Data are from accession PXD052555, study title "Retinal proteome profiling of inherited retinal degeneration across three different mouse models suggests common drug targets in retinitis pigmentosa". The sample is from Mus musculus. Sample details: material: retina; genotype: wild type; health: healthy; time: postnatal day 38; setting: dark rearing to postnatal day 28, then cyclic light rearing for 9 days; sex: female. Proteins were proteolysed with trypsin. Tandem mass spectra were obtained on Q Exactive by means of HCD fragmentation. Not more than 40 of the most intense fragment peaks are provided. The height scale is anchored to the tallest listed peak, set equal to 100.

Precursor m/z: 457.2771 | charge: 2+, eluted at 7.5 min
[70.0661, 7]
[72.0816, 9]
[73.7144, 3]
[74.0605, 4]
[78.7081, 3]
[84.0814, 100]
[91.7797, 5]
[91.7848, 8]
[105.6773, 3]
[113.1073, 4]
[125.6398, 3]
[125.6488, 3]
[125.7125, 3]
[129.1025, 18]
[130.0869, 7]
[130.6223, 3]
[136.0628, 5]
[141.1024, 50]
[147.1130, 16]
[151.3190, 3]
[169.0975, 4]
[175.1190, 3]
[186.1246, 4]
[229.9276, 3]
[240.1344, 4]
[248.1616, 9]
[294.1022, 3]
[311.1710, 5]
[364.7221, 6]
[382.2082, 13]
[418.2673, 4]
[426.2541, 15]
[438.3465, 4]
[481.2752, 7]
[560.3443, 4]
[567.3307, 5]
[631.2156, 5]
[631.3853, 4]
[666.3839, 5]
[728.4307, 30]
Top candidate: [+57.0215]-KPAAAAVTK
Est. probability: 90%
Lower-ranked matches: none close
Modified residues: carbamidomethylation on the N-terminus
Elemental formula: C40H72N12O12
Precursor mass error: +0.4 ppm
Bond coverage: 7 of 8
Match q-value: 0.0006
Protein's organism: Mus musculus
Measured neutral mass: 912.540 Da
Order not shown by the fragments: none
Marked peaks: P immonium 70.07; V immonium 72.08; T immonium 74.06; K-NH3 immonium 84.08; y1-H2O 129.10; y1-NH3 130.09; y1 147.11; b1 186.12; b5-NH3^2 240.13; y2 248.16; int(PAAA) 311.17; y8^2 364.72; int(PAAAA) 382.21; y4 418.27; y6 560.34; b6 567.33; y7 631.39; b7 666.38; y8 728.43